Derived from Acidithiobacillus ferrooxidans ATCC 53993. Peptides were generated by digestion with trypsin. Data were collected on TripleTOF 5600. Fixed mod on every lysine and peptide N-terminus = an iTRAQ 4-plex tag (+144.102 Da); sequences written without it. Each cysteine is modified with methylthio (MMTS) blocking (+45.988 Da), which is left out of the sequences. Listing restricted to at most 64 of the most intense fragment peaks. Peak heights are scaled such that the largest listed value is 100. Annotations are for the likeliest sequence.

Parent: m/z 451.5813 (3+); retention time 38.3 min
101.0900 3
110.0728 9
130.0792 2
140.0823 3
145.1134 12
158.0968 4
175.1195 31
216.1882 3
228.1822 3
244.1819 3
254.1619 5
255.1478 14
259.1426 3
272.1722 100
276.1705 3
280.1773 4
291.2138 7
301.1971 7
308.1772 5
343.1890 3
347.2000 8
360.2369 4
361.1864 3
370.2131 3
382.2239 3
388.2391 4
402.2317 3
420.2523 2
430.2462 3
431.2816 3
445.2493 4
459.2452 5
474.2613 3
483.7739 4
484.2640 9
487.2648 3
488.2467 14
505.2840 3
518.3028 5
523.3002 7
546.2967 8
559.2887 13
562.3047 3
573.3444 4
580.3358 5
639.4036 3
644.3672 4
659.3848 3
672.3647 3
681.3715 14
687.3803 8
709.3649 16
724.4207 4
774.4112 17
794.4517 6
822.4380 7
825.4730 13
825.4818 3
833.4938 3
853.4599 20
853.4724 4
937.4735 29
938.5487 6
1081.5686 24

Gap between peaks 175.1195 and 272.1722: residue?
The spacing of 97.0527 matches proline (P), whose residue mass is 97.0528.

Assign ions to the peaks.
175.1195 = y1 | 254.1619 = y2-18 | 255.1478 = y2-17 | 272.1722 = y2 | 280.1773 = a1 | 308.1772 = b1 | 360.2369 = internal-SK | 483.7739 = b6^2 | 523.3002 = y8^2 | 546.2967 = internal-SKGE | 639.4036 = a3 | 724.4207 = b4 | 825.4730 = a5 | 853.4599 = b5 | 1081.5686 = b7

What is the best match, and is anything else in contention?
YSKGELDPR, almost certain, 99%